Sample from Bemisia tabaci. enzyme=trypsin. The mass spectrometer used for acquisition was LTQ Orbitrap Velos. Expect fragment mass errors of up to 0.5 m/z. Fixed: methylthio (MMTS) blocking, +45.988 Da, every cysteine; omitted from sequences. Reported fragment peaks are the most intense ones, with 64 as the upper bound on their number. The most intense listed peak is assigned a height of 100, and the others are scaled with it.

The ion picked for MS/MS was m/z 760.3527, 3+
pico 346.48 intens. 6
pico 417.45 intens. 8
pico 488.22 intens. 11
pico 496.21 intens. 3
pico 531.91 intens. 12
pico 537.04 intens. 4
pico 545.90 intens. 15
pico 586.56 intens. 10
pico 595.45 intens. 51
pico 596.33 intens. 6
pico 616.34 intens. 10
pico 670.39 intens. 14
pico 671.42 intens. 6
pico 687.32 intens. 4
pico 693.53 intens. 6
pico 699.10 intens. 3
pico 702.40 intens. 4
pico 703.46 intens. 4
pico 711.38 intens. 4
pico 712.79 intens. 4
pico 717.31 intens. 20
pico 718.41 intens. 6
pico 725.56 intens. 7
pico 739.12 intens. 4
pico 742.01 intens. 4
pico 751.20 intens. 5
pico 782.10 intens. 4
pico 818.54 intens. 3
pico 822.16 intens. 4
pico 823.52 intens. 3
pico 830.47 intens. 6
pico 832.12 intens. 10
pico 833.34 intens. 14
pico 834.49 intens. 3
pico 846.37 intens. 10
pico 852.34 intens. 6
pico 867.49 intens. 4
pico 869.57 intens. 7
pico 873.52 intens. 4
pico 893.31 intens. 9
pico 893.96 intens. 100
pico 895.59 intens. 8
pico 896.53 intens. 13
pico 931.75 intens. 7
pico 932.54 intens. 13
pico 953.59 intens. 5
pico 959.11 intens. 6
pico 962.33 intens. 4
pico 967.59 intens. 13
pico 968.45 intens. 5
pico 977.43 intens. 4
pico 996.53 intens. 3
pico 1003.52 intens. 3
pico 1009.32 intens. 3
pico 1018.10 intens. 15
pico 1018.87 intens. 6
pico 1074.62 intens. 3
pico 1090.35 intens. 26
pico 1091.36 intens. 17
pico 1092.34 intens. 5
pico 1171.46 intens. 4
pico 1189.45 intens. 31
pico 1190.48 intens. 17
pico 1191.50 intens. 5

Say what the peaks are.
488.22 [y6] | 616.34 [y7] | 717.31 [y8] | 830.47 [y9] | 977.43 [y10] | 1189.45 [y12] | 595.45 [y12^2+] | 693.53 [y14^2+] | 953.59 [y18^2+] | 1018.10 [y19^2+] | 893.96 [b7] | 1090.35 [b9] | 545.90 [b9^2+] | 832.12 [b14^2+] | 896.53 [b15^2+] | 967.59 [b17^2+] | 718.41 [y8 13C] | 1091.36 [b9 13C] | 1190.48 [y12 13C]

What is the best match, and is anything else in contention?
MLEDCKQPVPDFLTQAAGGGR
Conf.: 90%
Competing matches: n/a

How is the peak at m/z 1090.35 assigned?
m/z 1090.35 is b9: the first 9 residues (MLEDCKQPV), charge 1+.

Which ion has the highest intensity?
The m/z 893.96 peak is b7, meaning the first 7 residues (MLEDCKQ), charge 1+.

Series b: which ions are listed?
b7, b9, b14, b15 and b17.

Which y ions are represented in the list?
y6, y7, y8, y9, y10, y12, y14, y18 and y19.